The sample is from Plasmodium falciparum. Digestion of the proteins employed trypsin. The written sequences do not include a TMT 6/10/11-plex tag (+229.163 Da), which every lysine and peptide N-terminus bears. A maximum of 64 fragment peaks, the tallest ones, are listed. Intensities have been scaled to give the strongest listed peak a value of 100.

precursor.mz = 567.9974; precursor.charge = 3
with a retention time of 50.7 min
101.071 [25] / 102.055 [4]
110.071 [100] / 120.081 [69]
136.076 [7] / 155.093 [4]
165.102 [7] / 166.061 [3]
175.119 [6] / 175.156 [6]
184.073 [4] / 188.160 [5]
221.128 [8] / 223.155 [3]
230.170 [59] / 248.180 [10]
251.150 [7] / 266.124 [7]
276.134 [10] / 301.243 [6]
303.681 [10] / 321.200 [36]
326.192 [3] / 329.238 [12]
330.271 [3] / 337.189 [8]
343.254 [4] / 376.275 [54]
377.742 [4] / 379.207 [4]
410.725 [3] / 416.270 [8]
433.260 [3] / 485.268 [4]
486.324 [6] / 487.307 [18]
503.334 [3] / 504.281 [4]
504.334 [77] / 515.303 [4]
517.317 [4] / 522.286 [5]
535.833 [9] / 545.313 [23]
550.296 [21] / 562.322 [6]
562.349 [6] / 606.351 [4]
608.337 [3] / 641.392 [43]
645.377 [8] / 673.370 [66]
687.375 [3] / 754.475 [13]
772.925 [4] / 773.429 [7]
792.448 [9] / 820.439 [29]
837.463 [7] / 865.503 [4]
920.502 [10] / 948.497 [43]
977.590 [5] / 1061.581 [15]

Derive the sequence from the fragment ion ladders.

Precursor: m/z 567.9974; charge: 3+; neutral mass: 1700.970 Da.

y ions, from the C-terminus, starting at water plus a proton (19.018):
y1 376.275: +357.257 = K(+229.16)
y2 504.334: +128.059 = Q
y3 641.392: +137.058 = H
y4 754.475: +113.083 = L/I
The gap from the last y ion to the whole peptide (MH+) is 947.50, which corresponds to an unread stretch

The b series is read from the N-terminus and starts from a proton (1.007):
b1 329.238: +328.231 = V with the terminal +229.16
b2 416.270: +87.032 = S
b3 545.313: +129.043 = E
b4 673.370: +128.057 = Q
b5 820.439: +147.069 = F
b6 948.497: +128.058 = Q
b7 1061.581: +113.084 = L/I
Remaining mass between the last b ion and MH+ - H2O: 622.39 = an unread stretch

The matched peptide reads VSEQFQLHQK and has a calculated mass of 1700.962 Da. The ladders do not distinguish L from I.

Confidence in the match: 99%
Explained peaks:
101.07  Imm-Q
102.06  Imm-E
110.07  Imm-H
120.08  Imm-F
223.16  int(LH-CO)
230.17  tag ion
251.15  int(LH)
266.12  int(HQ)
276.13  int(QF)
301.24  a(1)
321.20  y(3)(2+)
329.24  b(1)
376.28  y(1)
377.74  y(4)(2+)
379.21  int(QLH)
416.27  b(2)
433.26  y(5)-NH3(2+)
486.32  y(2)-H2O
487.31  y(2)-NH3
504.33  y(2)
515.30  y(6)(2+)
517.32  a(3)
545.31  b(3)
562.32  p-NH3(3+)
641.39  y(3)
645.38  a(4)
673.37  b(4)
687.38  y(9)(2+)
754.48  y(4)
792.45  a(5)
820.44  b(5)
865.50  y(5)-NH3
920.50  a(6)
948.50  b(6)
1061.58  b(7)